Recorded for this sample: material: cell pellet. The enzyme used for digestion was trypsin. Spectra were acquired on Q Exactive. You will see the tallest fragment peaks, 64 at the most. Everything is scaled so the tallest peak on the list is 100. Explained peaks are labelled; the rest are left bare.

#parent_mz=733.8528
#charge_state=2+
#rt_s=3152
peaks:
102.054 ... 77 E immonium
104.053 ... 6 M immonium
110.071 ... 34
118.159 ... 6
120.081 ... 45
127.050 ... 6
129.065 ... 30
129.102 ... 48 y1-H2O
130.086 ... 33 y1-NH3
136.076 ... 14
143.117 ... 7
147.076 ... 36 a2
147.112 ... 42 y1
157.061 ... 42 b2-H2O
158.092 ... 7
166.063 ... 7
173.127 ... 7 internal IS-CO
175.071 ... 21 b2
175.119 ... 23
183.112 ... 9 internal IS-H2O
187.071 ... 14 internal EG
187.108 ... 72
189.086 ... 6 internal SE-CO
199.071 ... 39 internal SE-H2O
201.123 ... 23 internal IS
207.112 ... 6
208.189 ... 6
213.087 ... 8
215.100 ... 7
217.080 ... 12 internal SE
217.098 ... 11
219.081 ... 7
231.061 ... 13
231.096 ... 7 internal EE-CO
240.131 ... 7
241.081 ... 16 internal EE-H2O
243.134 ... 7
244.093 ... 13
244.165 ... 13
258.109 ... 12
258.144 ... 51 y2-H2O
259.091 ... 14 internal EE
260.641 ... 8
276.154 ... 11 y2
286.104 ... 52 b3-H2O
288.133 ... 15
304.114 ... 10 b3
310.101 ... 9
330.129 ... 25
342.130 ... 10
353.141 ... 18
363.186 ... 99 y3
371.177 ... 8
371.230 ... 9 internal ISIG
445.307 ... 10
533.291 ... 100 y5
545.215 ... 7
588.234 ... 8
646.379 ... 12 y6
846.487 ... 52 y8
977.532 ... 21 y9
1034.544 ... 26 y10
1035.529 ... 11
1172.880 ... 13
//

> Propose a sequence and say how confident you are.
SSEEGMISIGISEK (near certain)

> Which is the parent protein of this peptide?
Beta sliding clamp (HMPREF9195_00790, A0AA87TFA2, Treponema medium), residues 208 to 221.